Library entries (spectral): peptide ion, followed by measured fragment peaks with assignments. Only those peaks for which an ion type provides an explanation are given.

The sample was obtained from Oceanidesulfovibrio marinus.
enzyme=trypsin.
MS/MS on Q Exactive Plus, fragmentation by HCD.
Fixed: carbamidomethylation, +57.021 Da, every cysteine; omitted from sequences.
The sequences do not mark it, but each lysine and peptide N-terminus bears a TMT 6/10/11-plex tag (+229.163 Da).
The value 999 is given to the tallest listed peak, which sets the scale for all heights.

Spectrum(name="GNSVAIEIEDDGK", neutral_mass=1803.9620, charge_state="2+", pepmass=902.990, m_z=[230.170, 287.190, 376.274, 401.234, 433.296, 460.270, 488.266, 548.323, 559.338, 569.322, 587.334, 630.375, 658.371, 663.350, 743.462, 771.454, 774.386, 792.393, 893.980, 894.478, 900.497, 905.476, 1013.582, 1016.503, 1034.519, 1142.618, 1147.603, 1200.622, 1218.638, 1257.652, 1317.709, 1355.656, 1372.679, 1404.734, 1429.693], intensity=[334, 71, 80, 105, 999, 38, 150, 348, 113, 16, 264, 19, 268, 115, 18, 183, 17, 110, 148, 246, 179, 127, 77, 14, 186, 61, 85, 13, 137, 133, 32, 15, 268, 32, 19], annotation=["tag ion", "b1", "y1", "b2", "y2", "a3", "b3", "y3", "a4", "b4-H2O", "b4", "a5", "b5", "y4", "a6", "b6", "y5-H2O", "y5", "p-H2O²⁺", "p-NH3²⁺", "b7", "y6", "b8", "y7-H2O", "y7", "b9", "y8", "y9-H2O", "y9", "b10", "y10", "b11-NH3", "b11", "y11", "b12"])
How sure: secure

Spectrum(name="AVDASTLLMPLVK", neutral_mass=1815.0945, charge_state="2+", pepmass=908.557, m_z=[104.053, 183.149, 211.144, 230.170, 273.212, 301.207, 310.212, 372.280, 376.275, 400.275, 475.343, 515.302, 586.338, 588.428, 673.374, 685.480, 746.427, 756.406, 774.419, 816.521, 859.509, 869.488, 887.503, 899.551, 929.608, 1000.587, 1042.691, 1131.626, 1143.740, 1230.778, 1301.811, 1341.770, 1342.775, 1416.829, 1440.833], intensity=[31, 75, 83, 534, 83, 274, 26, 55, 782, 243, 249, 632, 178, 30, 110, 999, 27, 61, 172, 275, 40, 81, 279, 109, 169, 458, 72, 382, 50, 66, 144, 37, 40, 72, 35], annotation=["Imm-M", "internal PL-CO", "internal PL", "tag ion", "a1", "b1", "internal PLV", "a2", "y1", "b2", "y2", "b3", "b4", "y3", "b5", "y4", "a6", "b6-H2O", "b6", "y5", "a7", "b7-H2O", "b7", "p-H2O²⁺", "y6", "b8", "y7", "b9", "y8", "y9", "y10", "b11", "b11 13C", "y11", "b12"])
How sure: secure